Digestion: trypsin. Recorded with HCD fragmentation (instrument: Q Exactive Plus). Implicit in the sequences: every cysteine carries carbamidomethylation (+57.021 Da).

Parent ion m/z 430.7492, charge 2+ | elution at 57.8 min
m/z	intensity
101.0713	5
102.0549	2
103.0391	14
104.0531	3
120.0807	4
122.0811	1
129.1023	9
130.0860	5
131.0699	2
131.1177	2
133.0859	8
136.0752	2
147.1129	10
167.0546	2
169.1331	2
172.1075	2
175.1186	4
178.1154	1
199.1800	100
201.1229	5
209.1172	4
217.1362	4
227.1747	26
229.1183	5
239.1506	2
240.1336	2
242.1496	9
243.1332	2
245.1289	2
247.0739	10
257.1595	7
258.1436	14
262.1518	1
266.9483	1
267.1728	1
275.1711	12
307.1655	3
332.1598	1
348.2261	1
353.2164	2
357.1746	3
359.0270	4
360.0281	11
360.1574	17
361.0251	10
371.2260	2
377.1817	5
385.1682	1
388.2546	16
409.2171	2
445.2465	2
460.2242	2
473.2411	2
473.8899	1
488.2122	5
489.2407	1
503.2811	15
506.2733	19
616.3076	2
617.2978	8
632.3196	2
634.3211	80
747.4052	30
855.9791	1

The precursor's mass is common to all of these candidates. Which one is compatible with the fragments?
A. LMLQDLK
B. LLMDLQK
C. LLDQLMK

B, which is LLMDLQK. Matched b and y ions per candidate: 4 for A, 8 for B and 4 for C.

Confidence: confident
Peak assignments:
mz,ion
199.18,a(2)
634.32,y(5)
747.41,y(6)
227.17,b(2)
360.16,int. LMD
388.25,y(3)
503.28,y(4)
258.14,y(2)-NH3
275.17,y(2)
147.11,y(1)
247.07,int. MD
242.15,int. LQ
129.10,y(1)-H2O
617.30,y(5)-NH3
257.16,y(2)-H2O
229.12,int. DL
488.21,int. MDLQ
201.12,int. DL-CO
130.09,y(1)-NH3
101.07,imm Q
217.14,int. LM-CO
357.17,int. DLQ
104.05,imm M
245.13,int. LM
616.31,y(5)-H2O
473.24,b(4)
445.25,a(4)
371.23,y(3)-NH3